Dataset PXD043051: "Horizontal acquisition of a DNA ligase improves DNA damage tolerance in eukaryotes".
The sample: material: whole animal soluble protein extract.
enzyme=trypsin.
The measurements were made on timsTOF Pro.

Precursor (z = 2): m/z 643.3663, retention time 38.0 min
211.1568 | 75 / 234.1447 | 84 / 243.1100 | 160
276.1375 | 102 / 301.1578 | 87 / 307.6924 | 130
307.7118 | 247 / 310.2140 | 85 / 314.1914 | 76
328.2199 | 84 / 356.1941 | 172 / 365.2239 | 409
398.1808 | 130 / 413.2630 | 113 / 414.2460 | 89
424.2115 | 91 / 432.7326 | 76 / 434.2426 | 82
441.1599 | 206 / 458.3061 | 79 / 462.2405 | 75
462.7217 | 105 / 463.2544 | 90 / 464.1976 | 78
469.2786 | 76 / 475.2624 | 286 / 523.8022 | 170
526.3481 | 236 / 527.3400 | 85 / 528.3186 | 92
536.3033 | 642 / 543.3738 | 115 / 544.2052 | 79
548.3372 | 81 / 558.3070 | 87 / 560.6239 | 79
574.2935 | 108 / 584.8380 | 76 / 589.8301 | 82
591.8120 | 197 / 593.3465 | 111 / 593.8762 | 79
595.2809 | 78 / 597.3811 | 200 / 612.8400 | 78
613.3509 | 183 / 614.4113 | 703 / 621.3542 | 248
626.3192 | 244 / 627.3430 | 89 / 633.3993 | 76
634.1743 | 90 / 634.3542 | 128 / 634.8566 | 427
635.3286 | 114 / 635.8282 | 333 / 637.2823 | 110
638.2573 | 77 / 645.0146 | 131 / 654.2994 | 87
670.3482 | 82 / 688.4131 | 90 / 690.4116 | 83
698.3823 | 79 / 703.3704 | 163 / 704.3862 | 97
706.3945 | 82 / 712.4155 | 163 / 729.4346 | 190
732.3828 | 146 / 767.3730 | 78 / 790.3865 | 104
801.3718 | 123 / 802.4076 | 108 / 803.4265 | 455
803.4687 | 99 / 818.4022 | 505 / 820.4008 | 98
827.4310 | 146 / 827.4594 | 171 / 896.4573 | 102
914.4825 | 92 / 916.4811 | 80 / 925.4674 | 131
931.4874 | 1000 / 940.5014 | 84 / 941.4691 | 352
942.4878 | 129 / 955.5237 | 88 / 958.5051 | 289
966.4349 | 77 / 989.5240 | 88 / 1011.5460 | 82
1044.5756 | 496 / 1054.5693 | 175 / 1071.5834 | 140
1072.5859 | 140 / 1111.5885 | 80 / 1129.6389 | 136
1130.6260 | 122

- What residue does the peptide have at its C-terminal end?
  Arginine, written R.

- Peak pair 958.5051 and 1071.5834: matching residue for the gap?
  Gap 113.0783: leucine or isoleucine (L/I), residue mass 113.0841.

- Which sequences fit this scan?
  #1 TLLNDDALVRR (prob. 99%)

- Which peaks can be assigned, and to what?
  307.7118: y5 2+, 310.2140: b3-H2O, 314.1914: y2-NH3, 328.2199: b3, 365.2239: y6 2+, 413.2630: y3-NH3, 526.3481: y4-NH3, 536.3033: y9 2+, 543.3738: y4, 597.3811: y5-NH3, 614.4113: y5, 634.3542: precursor-H2O 2+, 634.8566: precursor-NH3 2+, 654.2994: b6-H2O, 712.4155: y6-NH3, 729.4346: y6, 827.4310: y7-NH3, 940.5014: y8-H2O, 941.4691: y8-NH3, 955.5237: b9, 958.5051: y8, 1054.5693: y9-NH3, 1071.5834: y9, 1072.5859: y9 13C, 1111.5885: b10